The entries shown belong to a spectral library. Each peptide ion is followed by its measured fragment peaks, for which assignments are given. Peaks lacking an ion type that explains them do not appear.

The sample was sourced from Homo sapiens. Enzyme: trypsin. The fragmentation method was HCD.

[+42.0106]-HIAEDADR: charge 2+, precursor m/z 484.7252
110.071 3 H immonium
112.087 2 R-NH3 immonium
152.082 72 a1
157.108 1 y1-H2O
157.133 1 internal IA-CO
158.092 4 y1-NH3
173.091 2 internal AE-CO
175.118 29 y1
180.076 7 b1
185.128 2 internal IA
187.071 1 internal DA
201.086 2 internal AE
265.165 26 a2
273.119 5 y2-NH3
275.149 12 b2-H2O
290.145 2 y2
293.160 13 b2
316.113 5 internal AED
344.156 3 y3-NH3
346.187 2 b3-H2O
361.182 25 y3
364.197 1 b3
387.150 2 internal AEDA
459.180 3 y4-NH3
475.717 3 precursor-H2O++
476.208 9 y4
590.251 2 b5-H2O
605.251 7 y5
608.264 2 b5
659.263 4 y6-NH3
676.288 100 y6
771.361 1 y7-H2O
772.340 1 y7-NH3
789.371 33 y7
Confidence: confident, 99%